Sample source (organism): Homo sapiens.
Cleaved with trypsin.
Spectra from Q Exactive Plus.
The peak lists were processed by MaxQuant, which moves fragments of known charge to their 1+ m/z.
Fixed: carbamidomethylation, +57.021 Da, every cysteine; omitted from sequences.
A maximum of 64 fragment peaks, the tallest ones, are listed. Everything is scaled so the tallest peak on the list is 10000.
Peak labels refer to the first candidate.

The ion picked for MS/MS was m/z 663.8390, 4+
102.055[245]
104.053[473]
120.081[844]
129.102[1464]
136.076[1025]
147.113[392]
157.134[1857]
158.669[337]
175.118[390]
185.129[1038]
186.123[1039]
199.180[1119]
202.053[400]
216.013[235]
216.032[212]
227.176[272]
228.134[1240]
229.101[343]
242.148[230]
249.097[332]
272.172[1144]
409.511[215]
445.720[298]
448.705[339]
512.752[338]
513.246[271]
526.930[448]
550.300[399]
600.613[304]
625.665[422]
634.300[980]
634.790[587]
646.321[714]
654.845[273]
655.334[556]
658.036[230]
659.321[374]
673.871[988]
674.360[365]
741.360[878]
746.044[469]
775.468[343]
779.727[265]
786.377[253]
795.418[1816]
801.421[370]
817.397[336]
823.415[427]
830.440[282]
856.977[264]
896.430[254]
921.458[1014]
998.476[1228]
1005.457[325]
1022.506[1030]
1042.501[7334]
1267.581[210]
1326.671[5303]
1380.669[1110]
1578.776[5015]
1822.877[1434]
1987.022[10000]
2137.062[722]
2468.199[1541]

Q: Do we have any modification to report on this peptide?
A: No reportable modification.

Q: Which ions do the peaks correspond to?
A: 102.055 immonium E; 104.053 immonium M; 120.081 immonium F; 136.076 immonium Y; 157.134 a2; 175.118 y1; 185.129 b2; 445.720 y7 2+; 526.930 y13 3+; 634.300 y10 2+; 741.360 y12 2+; 746.044 y19 3+; 779.727 y20 3+; 786.377 y6-NH3; 823.415 y21 3+; 830.440 b8; 1005.457 y8; 1267.581 y10; 1326.671 precursor 2+; 1380.669 y11; 1578.776 y13; 1822.877 y15; 2137.062 y18; 2468.199 y21

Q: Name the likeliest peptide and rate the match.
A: ALMTVGKEPFPTIYVDSQKENER
P(correct): 0.99

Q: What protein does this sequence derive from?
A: Asparagine--tRNA ligase, cytoplasmic (NARS1, O43776), residues 32 to 54.

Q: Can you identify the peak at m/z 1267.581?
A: m/z 1267.581: y10, the last 10 residues (YVDSQKENER), charge 1+.

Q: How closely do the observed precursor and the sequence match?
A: The error is +0.1 ppm, given a calculated m/z of 663.8389.